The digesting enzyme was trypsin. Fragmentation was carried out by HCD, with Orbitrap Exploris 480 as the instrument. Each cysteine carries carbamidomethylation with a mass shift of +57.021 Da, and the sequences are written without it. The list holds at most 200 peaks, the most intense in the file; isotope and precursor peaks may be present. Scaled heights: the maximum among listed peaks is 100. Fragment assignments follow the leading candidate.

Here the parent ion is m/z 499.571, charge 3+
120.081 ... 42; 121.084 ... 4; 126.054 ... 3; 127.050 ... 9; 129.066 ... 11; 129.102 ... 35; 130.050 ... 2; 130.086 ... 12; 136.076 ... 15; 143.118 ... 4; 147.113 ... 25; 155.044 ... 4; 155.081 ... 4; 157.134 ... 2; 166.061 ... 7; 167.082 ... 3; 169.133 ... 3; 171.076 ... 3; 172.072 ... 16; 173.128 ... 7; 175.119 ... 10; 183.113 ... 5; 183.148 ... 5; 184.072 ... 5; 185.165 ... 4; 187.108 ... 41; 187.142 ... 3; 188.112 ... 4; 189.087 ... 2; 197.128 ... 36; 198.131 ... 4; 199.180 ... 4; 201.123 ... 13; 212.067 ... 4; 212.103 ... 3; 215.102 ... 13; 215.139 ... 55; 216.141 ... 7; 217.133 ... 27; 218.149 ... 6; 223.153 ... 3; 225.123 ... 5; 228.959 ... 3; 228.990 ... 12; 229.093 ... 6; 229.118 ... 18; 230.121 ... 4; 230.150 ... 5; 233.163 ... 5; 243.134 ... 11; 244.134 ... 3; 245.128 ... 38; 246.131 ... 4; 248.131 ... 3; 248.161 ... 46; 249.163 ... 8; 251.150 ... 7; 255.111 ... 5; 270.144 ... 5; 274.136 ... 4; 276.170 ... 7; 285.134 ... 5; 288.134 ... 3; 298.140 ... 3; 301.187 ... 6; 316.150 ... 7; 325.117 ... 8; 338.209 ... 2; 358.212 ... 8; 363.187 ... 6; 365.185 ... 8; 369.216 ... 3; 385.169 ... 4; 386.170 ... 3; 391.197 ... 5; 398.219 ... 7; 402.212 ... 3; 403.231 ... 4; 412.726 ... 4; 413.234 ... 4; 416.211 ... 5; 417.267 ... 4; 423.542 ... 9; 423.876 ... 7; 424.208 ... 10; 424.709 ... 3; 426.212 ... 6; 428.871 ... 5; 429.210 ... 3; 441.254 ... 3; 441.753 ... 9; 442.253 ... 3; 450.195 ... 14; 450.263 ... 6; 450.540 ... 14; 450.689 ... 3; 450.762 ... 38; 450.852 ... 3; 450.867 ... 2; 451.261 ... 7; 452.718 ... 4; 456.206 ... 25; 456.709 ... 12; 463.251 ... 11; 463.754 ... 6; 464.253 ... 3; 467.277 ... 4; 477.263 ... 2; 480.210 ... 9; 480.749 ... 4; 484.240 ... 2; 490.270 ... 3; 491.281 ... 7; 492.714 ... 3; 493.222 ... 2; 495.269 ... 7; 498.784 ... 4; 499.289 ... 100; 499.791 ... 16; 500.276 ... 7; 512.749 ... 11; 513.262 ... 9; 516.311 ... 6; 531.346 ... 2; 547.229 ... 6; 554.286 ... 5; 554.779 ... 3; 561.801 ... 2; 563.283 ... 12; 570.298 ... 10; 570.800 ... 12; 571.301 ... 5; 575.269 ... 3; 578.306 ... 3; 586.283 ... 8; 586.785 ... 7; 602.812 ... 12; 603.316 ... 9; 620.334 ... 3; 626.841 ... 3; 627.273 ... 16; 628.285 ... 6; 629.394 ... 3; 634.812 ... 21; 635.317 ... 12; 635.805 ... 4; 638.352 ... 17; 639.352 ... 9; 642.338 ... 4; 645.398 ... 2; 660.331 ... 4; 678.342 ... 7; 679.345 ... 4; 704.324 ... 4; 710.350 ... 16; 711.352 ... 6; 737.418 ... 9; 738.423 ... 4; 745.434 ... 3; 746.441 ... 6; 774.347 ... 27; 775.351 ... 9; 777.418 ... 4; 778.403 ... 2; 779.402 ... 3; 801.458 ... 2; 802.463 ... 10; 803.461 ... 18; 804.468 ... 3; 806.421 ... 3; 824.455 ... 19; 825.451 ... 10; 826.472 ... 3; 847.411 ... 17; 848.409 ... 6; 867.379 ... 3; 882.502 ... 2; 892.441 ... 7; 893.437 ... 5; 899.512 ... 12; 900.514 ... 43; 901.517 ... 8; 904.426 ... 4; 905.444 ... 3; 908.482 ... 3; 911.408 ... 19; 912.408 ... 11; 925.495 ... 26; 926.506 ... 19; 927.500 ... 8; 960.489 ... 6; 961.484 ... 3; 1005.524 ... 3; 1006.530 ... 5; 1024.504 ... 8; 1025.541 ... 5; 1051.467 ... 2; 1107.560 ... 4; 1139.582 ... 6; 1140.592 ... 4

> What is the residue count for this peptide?
Its length is 13 residues.

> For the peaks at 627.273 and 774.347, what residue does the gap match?
The observed gap, 147.074, agrees with the residue mass of phenylalanine (F), 147.068.

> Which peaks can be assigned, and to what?
ion	m/z
y1	147.113
y2	218.149
y3	365.185
y4	480.210
y5	627.273
y6	774.347
y7	911.408
y7 2+	456.206
y8	1024.504
y8 2+	512.749
y9 2+	586.283
y10 2+	634.812
y10 3+	423.542
b3	229.093
y1-H2O	129.102
y1-NH3	130.086
y2-NH3	201.123
y3-CH4SO	301.187
y4-CH4SO	416.211
y5-CH4SO	563.283
y6-CH4SO	710.350
y7-CH4SO	847.411
y7-CH4SO 2+	424.208
y8-CH4SO	960.489
y8-CH4SO 2+	480.749
y9-CH4SO	1107.560
y9-CH4SO 2+	554.286
y10-CH4SO 2+	602.812
b3-NH3	212.067
internal PFI	358.212
internal FIH	398.219
internal PFIH	495.269
internal HFFD	547.229
internal PFIHF	642.338
imm(F)	120.081
imm(F) isotope	121.084
y10 3+ isotope	423.876
y7-CH4SO 2+ isotope	424.709
y7 2+ isotope	456.709
y9 2+ isotope	586.785
y10-CH4SO 2+ isotope	603.316
y10 2+ isotope	635.317
y6-CH4SO isotope	711.352
y6 isotope	775.351
y7-CH4SO isotope	848.409
y7 isotope	912.408
y8-CH4SO isotope	961.484

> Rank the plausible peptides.
#1 GGNPFIHFFDM[Oxidation]AK | 0.99